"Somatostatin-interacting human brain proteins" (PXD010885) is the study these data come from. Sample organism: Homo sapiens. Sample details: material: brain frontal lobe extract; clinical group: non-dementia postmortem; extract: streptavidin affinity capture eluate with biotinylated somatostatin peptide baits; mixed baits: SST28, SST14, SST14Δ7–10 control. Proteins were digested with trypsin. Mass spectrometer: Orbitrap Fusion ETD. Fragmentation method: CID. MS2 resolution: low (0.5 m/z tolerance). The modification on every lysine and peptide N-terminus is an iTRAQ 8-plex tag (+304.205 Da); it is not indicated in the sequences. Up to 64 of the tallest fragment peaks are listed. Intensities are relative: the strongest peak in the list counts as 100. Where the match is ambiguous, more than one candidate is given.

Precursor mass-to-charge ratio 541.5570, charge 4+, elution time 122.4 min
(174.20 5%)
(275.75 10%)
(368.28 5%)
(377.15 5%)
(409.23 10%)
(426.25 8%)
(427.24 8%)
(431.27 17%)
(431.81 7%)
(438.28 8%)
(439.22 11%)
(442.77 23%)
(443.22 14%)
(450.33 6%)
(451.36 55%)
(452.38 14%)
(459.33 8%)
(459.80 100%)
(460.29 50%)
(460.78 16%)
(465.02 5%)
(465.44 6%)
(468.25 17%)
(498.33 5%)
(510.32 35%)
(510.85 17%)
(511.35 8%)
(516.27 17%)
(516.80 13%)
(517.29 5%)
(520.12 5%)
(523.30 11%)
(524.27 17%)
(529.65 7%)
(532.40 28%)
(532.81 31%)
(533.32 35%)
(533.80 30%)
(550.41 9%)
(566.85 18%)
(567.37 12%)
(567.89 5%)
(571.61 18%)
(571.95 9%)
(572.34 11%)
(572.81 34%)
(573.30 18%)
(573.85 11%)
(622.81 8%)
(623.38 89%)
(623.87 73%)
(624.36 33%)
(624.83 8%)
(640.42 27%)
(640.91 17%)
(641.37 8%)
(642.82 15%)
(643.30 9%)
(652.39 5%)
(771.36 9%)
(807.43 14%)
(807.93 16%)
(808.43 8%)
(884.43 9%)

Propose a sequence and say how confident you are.
DTSYLFITGPDVVK
Certainty: 99%

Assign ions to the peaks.
275.75 y2++, 431.27 y5++, 451.36 y1+, 452.38 y1+ isotope, 459.80 y6++, 510.32 y7++, 532.40 y2-H2O+, 550.41 y2+, 566.85 y8++, 572.81 b7++, 623.38 b8++, 640.42 y9++, 771.36 b4+, 807.43 b12++, 884.43 b5+

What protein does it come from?
Propionyl-CoA carboxylase beta chain, mitochondrial (PCCB, P05166), residues 219 to 232.

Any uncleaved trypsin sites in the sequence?
No, none.

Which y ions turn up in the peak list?
y1, y2, y5, y6, y7, y8 and y9.